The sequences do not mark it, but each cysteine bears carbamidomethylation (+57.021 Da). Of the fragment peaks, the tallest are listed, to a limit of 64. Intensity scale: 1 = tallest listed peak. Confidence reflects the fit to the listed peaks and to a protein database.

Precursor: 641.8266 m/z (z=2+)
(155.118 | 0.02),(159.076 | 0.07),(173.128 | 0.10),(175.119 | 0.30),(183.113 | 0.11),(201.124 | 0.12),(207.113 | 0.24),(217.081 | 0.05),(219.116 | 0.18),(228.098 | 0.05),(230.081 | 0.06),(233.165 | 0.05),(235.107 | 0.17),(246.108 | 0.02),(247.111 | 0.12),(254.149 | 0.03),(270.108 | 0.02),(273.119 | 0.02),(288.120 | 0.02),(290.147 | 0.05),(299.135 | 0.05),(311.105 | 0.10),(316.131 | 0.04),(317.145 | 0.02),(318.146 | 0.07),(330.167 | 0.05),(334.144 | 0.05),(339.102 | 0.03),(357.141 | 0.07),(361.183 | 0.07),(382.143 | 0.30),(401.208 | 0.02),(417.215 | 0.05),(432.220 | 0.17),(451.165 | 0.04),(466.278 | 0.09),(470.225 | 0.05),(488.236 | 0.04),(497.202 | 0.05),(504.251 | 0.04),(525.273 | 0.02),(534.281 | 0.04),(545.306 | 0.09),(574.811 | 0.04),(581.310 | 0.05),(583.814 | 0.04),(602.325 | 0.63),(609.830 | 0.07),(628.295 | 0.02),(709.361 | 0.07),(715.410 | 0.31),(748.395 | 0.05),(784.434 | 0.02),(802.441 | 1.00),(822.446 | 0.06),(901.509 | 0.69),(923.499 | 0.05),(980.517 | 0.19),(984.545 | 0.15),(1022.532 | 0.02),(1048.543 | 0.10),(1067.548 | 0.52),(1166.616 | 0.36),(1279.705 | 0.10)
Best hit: AYM(+15.99)VSLGIAADR
Confidence in the match: 99%
Chemical formula: C55H91N15O18S
Theoretical neutral mass: 1281.6387 Da
Precursor error: -0.1 ppm
Bond coverage: 10 of 11
Precursor neutral mass: 1281.639 Da
Residues whose order the peaks leave open: A1-Y2
Interpreted peaks: 175.119 y1, 207.113 a2, 219.116 internal M(+15.99)V-CO, 235.107 b2, 247.111 internal M(+15.99)V, 273.119 y2-NH3, 290.147 y2, 311.105 internal YM(+15.99), 316.131 internal M(+15.99)VS-H2O, 318.146 b3-CH4SO, 334.144 internal M(+15.99)VS, 361.183 y3, 382.143 b3, 417.215 b4-CH4SO, 432.220 y4, 545.306 y5, 602.325 y6, 609.830 precursor-CH4SO++, 715.410 y7, 784.434 y8-H2O, 802.441 y8, 901.509 y9, 984.545 y10-CH4SO, 1048.543 y10
Probable second peptide in the scan: ISASASEIVSGTLQDYKR, 3+, precursor 642.34. Ions: 201.124 b2, 466.278 y3, 709.361 y5, 822.446 y6, 923.499 y7, 980.517 y8, 1067.548 y9, 1166.616 y10, 1279.705 y11

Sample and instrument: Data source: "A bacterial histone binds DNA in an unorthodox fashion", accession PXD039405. Digested with trypsin. Fragment ions were generated by HCD.